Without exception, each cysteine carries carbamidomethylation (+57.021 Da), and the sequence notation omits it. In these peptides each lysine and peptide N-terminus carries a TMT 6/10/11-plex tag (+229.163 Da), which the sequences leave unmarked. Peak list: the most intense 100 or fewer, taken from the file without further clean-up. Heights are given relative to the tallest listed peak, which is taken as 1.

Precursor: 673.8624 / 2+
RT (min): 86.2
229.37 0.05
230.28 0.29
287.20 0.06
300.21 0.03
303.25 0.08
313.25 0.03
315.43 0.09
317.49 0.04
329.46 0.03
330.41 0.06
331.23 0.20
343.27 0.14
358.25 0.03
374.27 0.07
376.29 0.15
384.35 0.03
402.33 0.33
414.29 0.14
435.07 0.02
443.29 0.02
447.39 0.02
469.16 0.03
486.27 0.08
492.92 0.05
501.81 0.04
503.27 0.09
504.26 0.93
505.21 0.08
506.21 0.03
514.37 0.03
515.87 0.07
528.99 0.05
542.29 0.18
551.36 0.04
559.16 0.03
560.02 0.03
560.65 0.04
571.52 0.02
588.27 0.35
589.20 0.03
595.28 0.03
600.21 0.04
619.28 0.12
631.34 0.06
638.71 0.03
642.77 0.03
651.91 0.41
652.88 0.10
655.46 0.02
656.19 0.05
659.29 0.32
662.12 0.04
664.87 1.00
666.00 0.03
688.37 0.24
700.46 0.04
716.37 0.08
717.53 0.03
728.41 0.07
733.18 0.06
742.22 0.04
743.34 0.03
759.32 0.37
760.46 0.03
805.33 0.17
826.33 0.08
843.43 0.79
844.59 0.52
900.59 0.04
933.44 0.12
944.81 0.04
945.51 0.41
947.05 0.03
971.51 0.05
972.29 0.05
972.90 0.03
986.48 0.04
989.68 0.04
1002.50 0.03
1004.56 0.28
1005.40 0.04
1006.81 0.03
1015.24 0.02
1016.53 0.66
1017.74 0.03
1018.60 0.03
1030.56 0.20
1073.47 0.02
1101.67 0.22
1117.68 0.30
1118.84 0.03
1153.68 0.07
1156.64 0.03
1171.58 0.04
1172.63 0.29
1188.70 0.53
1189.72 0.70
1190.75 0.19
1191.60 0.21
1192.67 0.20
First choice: TAWAGQWAAR - secure, 99%
Mods: only the fixed ones; Chemical formula: C59[13C]4H92N17[15N]O15; Bonds covered: 9 of 9; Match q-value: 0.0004; Organism: Paratrimastix pyriformis; Residues the ladder does not order: none
Interpreted peaks: {"300.21": "y3-NH3+", "303.25": "a1+", "331.23": "b1+", "374.27": "a2+", "384.35": "b2-H2O+", "402.33": "b2+", "486.27": "y4-NH3+", "503.27": "y4+", "588.27": "b3+", "589.20": "b3+ 13C", "659.29": "b4+", "664.87": "precursor-H2O++", "688.37": "y6+", "716.37": "b5+", "717.53": "b5+ 13C", "759.32": "y7+", "760.46": "y7+ 13C", "945.51": "y8+", "1016.53": "y9+", "1030.56": "b7+", "1101.67": "b8+", "1172.63": "b9+"}

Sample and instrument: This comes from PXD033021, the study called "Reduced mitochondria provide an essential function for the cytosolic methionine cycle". Source organism: Paratrimastix pyriformis. Conditions of this sample: material: cells; tmt channels: differential centrifugation subcellular fractions (LOPIT). Protease for the digest: trypsin. Instrument: Orbitrap Fusion; fragmentation: CID. The fragment scans are low resolution (about ±0.5 m/z).